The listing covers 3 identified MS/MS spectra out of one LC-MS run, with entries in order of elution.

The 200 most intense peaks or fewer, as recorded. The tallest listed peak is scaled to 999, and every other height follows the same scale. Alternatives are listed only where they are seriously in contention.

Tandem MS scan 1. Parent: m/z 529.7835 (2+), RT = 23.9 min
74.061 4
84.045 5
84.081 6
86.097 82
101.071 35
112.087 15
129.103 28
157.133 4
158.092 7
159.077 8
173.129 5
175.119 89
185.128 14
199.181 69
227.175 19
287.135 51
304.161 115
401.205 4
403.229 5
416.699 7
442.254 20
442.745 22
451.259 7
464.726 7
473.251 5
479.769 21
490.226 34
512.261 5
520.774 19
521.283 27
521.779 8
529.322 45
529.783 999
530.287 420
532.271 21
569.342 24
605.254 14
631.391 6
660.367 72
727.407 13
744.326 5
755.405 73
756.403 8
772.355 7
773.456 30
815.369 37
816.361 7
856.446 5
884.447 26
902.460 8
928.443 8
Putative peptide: LIARDGEER
Estimated probability: 98%
Intensity explained: 84% | Residues whose order the peaks leave open: A3-R4, G6-E7
Fragment ions:
p^2	529.783
p^2 iso1	530.287
y2	304.161
y1	175.119
immonium L/I	86.097
b7	755.405
a2	199.181
y2-NH3	287.135
y7-NH3	815.369
y4	490.226
b8	884.447
b5	569.342
b2	227.175
p-H2O^2	520.774
immonium R-NH3	112.087
internal IA	185.128
y5	605.254
a7	727.407
y8-NH3	928.443
b7 iso1	756.403
y8-NH3^2	464.726
y1-NH3	158.092
y7^2	416.699
y6-NH3	744.326
immonium E-H2O	84.045
internal IA-CO	157.133
Likely interfering peptide: TGQIKEVER (2+, m/z 530.29): b2 159.077, y3 403.229, y4 532.271, y5 660.367, y6 773.456

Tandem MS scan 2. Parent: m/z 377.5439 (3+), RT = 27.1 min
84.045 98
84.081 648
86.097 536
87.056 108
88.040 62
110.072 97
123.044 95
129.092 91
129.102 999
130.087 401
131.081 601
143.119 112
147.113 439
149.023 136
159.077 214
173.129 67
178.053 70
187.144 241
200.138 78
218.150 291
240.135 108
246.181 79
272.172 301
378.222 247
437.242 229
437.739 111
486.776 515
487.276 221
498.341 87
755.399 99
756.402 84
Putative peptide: SAVIRAEGEAK
Estimated probability: 90%
Intensity explained: 72% | Residues whose order the peaks leave open: S1-A2, I4-E9
Fragment ions:
y1-H2O	129.102
immonium K-NH3	84.081
a2	131.081
immonium L/I	86.097
y9^2	486.776
y1	147.113
y1-NH3	130.087
y2	218.150
y8^2	437.242
y9^2 iso1	487.276
b2	159.077
b3-H2O	240.135
immonium E-H2O	84.045
y2-H2O	200.138

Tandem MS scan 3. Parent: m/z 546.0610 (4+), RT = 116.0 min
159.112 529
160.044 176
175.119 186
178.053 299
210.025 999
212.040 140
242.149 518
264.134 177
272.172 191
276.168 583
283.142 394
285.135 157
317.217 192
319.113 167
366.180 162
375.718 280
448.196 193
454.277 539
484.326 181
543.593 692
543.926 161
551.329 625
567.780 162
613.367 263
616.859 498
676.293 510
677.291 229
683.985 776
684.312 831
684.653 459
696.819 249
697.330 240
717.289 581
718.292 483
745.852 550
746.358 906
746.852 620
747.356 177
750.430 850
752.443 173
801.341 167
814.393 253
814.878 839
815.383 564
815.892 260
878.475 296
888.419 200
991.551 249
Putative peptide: AKLNNHGTLGALLQHEVLPR
Estimated probability: 90%
Intensity explained: 19% | Residues whose order the peaks leave open: A1-H6, G7-L9, G10-L13, V17-L18
Fragment ions:
y6	750.430
internal LGA	242.149
y11^2	616.859
y7	878.475
y6^2	375.718
y5	613.367
y2	272.172
y1	175.119
y4	484.326
y14^2	752.443
internal HEV	366.180

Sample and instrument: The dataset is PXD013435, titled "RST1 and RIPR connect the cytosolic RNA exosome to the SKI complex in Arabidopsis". The sample was obtained from Arabidopsis thaliana. Digest: trypsin. Instrument for these spectra: Q Exactive.